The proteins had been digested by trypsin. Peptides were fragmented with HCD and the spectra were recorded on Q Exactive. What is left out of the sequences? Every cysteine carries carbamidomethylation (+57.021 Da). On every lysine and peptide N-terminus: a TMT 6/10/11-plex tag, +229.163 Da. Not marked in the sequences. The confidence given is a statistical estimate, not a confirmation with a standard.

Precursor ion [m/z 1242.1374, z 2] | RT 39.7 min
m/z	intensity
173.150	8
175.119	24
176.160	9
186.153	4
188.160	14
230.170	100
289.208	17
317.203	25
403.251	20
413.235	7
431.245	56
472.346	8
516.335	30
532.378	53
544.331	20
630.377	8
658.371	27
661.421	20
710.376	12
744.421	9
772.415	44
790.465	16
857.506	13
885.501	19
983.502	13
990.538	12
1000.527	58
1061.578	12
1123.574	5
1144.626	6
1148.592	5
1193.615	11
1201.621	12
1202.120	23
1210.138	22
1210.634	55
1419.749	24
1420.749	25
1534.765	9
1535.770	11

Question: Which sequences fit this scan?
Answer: SNLNNIDFQM[Oxidation]AAEEEKR, very high, 99%

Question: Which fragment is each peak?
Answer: y1 (175.119) | cleaved tag (230.170) | a1 (289.208) | b1 (317.203) | a2 (403.251) | b2-H2O (413.235) | b2 (431.245) | a3 (516.335) | y2 (532.378) | b3 (544.331) | a4 (630.377) | b4 (658.371) | y3 (661.421) | a5 (744.421) | b5 (772.415) | y4 (790.465) | a6 (857.506) | b6 (885.501) | b7-NH3 (983.502) | y6 (990.538) | b7 (1000.527) | y7 (1061.578) | parent-CH4SO²⁺ (1210.138) | parent-CH4SO²⁺ iso1 (1210.634) | y10-CH4SO (1419.749) | y10-CH4SO iso1 (1420.749) | y11-CH4SO (1534.765) | y11-CH4SO iso1 (1535.770)

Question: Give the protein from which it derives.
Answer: Adenylosuccinate lyase (Adsl, P54822), residues 67 to 83.

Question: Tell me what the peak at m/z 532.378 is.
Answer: The m/z 532.378 peak is y2, meaning the last 2 residues (KR), charge 1+.

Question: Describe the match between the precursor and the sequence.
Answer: Calculation gives m/z 1242.1337, hence an error of +3.0 ppm.

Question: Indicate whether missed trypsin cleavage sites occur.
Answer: Missed after K16; count 1.